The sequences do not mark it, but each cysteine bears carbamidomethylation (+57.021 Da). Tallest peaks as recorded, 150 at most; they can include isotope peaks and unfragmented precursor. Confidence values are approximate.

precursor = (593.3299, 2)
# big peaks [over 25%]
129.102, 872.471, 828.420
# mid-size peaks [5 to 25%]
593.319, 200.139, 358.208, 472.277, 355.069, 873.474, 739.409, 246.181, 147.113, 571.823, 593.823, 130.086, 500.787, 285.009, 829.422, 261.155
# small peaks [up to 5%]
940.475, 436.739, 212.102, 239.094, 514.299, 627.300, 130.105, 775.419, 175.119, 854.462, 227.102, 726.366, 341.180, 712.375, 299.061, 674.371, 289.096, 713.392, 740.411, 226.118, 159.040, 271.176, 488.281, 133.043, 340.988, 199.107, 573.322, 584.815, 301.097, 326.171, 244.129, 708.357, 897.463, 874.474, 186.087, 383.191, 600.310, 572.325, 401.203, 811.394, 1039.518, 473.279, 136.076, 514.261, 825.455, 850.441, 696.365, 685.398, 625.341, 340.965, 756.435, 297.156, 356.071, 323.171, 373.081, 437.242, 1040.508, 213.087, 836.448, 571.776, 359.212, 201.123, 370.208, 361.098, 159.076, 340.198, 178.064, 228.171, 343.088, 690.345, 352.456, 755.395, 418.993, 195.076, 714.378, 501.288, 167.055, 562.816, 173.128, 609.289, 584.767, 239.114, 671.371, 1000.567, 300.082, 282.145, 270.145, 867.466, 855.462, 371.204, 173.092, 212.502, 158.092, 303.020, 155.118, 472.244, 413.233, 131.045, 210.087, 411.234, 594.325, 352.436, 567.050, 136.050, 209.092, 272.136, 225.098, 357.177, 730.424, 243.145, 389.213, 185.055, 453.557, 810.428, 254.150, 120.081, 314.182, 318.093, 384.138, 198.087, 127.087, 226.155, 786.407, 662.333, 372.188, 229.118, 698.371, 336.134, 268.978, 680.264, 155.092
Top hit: [+43.0058]-AAKPTTTPEVK
Probability: 85%
Mods: carbamylation on the N-terminus; Molecular formula: C51H88N14O18; Precursor mass error: +4.3 ppm; Protein's organism: Homo sapiens; Observed mass: 1184.645 Da
Marked peaks:
129.102 → y1-H2O+
130.086 → y1-NH3+
130.105 → y1-H2O+ M+1
147.113 → y1+
158.092 → a2+
186.087 → b2+
228.171 → y2-H2O+
246.181 → y2+
297.156 → b3-NH3+
314.182 → b3+
326.171 → internal PEV
401.203 → internal PTTT
411.234 → b4+
436.739 → y8++
437.242 → y8++ M+1
472.277 → y4+
473.279 → y4+ M+1
500.787 → y9++
501.288 → y9++ M+1
573.322 → y5+
584.815 → prec-NH3++
627.300 → internal PTTTPE
674.371 → y6+
696.365 → b7-H2O+
714.378 → b7+
775.419 → y7+
854.462 → y8-H2O+
855.462 → y8-H2O+ M+1
872.471 → y8+
873.474 → y8+ M+1
874.474 → y8+ M+2
940.475 → b9+
1000.567 → y9+

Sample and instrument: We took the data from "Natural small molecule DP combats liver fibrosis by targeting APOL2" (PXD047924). The material is from Homo sapiens. For digestion, trypsin was used. Peptides were fragmented with HCD and the spectra were recorded on Q Exactive.